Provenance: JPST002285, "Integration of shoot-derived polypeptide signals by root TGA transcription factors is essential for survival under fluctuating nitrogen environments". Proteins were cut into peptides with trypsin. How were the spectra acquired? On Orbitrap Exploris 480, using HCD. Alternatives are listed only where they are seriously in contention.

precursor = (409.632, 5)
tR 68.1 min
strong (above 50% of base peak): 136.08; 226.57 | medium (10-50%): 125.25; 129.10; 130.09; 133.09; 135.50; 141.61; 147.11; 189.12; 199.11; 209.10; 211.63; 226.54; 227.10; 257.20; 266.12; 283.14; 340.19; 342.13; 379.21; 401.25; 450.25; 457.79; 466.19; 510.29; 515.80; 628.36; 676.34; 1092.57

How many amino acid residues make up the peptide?
18 residues.

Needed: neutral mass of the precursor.
From (m/z − 1.00728) × 5 we get 2043.124 Da.

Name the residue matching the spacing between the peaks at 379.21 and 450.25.
Peak-to-peak difference 71.04; matches alanine (A), residue mass 71.04.

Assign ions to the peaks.
147.11: y1, 401.25: y6²⁺, 457.79: y7²⁺, 628.36: y10²⁺, 209.10: b2, 266.12: b3, 379.21: b4, 450.25: b5, 676.34: b7, 129.10: y1-H2O, 130.09: y1-NH3, 257.20: y2-H2O, 199.11: PE-CO internal, 227.10: PE internal, 340.19: PEI internal, 136.08: Imm-Y

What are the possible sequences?
1. AHGLAPEIPEDLYHLIKK (0.99)

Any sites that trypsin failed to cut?
Missed sites: 1, after K17.